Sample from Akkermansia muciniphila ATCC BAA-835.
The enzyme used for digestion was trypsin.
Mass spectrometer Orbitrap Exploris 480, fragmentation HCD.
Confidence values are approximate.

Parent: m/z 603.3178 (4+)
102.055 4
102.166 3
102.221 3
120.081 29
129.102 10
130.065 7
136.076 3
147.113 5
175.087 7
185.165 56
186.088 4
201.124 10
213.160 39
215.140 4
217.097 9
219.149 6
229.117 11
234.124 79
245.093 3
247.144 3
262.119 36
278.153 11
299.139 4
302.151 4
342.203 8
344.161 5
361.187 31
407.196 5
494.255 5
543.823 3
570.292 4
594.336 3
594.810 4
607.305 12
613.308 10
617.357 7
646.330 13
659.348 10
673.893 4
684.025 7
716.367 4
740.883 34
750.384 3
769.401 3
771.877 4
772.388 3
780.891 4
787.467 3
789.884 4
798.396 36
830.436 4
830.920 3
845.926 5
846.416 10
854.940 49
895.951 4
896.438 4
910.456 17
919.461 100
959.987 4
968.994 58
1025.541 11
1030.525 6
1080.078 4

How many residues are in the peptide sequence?
Peptide length = 20 residues.

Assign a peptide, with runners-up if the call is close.
NFVLVELDYPRGKEQSKEMK
Probability: 99%

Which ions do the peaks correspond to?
{"imm. E": 102.055, "imm. F": 120.081, "y1-H2O": 129.102, "imm. Y": 136.076, "y1": 147.113, "int VL-CO": 185.165, "int VE-CO": 201.124, "int VL": 213.160, "int FV-CO": 219.149, "int VE": 229.117, "a2": 234.124, "b2-NH3": 245.093, "int FV": 247.144, "b2": 262.119, "y2": 278.153, "int LVE": 342.203, "b3-NH3": 344.161, "b3": 361.187, "y3": 407.196, "y12^3+": 494.255, "y14^3+": 570.292, "y15^3+": 613.308, "y16^3+": 646.330, "y11^2+": 659.348, "y17^3+": 684.025, "y12^2+": 740.883, "y6": 750.384, "y13-NH3^2+": 789.884, "y13^2+": 798.396, "y14-H2O^2+": 845.926, "y14-NH3^2+": 846.416, "y14^2+": 854.940, "y15-H2O^2+": 910.456, "y15^2+": 919.461, "y16-H2O^2+": 959.987, "y16^2+": 968.994, "y17^2+": 1025.541}

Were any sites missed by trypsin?
The number of missed sites is 3: after R11, K13 and K17.

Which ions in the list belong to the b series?
b2 and b3.

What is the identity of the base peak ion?
m/z 919.461 is assigned as y15^2+, that is, the last 15 residues (ELDYPRGKEQSKEMK), charge 2+.

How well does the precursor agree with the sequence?
Calculated m/z: 603.3163; error: +2.4 ppm.